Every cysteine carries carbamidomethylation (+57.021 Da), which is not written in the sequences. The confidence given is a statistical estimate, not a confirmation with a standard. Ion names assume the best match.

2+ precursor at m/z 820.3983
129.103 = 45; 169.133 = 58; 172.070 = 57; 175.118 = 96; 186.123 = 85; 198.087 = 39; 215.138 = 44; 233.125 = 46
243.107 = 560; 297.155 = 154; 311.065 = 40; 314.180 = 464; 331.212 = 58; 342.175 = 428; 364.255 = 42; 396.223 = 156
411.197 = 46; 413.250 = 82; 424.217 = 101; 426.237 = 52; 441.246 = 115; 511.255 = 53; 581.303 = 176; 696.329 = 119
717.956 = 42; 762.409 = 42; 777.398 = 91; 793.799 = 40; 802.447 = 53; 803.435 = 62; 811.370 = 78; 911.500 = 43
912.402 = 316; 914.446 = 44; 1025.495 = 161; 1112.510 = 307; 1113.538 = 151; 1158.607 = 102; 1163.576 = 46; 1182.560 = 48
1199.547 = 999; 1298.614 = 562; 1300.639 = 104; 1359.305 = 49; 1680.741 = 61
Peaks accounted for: 175.12 y1; 331.21 y3; 581.30 y5; 696.33 y6; 811.37 y7; 912.40 y8; 1025.50 y9; 1112.51 y10; 1199.55 y11; 1298.61 y12; 243.11 b3; 342.18 b4; 441.25 b5; 314.18 y3-NH3; 424.22 b5-NH3; 511.26 b6-NH3; 413.25 a5; 172.07 internal GN; 215.14 internal IT
Leading candidate: AGNVVSSITDDSYGVR
Probability correct: 99%
Mods: none
Monoisotopic mass: 1638.7849 Da
Precursor mass error: -1.8 ppm
Matched intensity: 73%
Backbone bonds with an ion: 11 of 15
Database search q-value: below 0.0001
Precursor neutral mass: 1638.782 Da
Order taken from the database: A1-N3, S12-Y13, G14-V15

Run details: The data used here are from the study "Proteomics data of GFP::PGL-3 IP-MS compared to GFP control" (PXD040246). The sample was taken from Caenorhabditis elegans. The sample: material: embryos; treatment: heat stress (26 °C); extract: GFP-Trap immunoprecipitation. The proteins underwent trypsin digestion. Which instrument and fragmentation? Orbitrap Exploris 480 and HCD.